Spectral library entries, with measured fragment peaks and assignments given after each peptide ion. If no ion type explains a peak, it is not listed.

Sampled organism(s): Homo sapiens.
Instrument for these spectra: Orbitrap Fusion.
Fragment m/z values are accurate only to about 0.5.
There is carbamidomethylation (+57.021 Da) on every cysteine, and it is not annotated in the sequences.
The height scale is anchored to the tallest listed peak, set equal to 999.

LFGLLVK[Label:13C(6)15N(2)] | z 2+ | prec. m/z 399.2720
120.1 999 immonium F
137.1 266 y(1)-H2O
155.1 267 y(1)
233.2 427 a(2)
236.2 65 y(2)-H2O
254.2 364 y(2)
261.2 49 b(2)
318.2 463 b(3)
367.2 147 y(3)
403.2 118 a(4)
431.2 109 b(4)
432.2 25 b(4) 13C
480.3 39 y(4)
537.4 313 y(5)
538.3 65 y(5) 13C
684.5 202 y(6)
685.4 60 y(6) 13C
ID confidence: 0.99

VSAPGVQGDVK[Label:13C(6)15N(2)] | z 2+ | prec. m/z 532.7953
137.1 462 y(1)-H2O
155.1 675 y(1)
159.0 294 a(2)
169.1 980 b(2)-H2O
187.1 280 b(2)
240.1 373 b(3)-H2O
254.1 834 y(2)
404.4 999 y(8)++
426.2 136 y(4)
483.2 87 y(10)++ or a(6)
554.2 850 y(5)
555.2 348 y(5) 13C
653.3 256 y(6)
654.3 101 y(6) 13C
710.4 536 y(7)
711.4 175 y(7) 13C
789.4 115 y(8)-H2O
807.4 957 y(8)
808.4 368 y(8) 13C
878.4 192 y(9)
879.5 108 y(9) 13C
965.5 251 y(10)
966.5 104 y(10) 13C
ID confidence: 0.99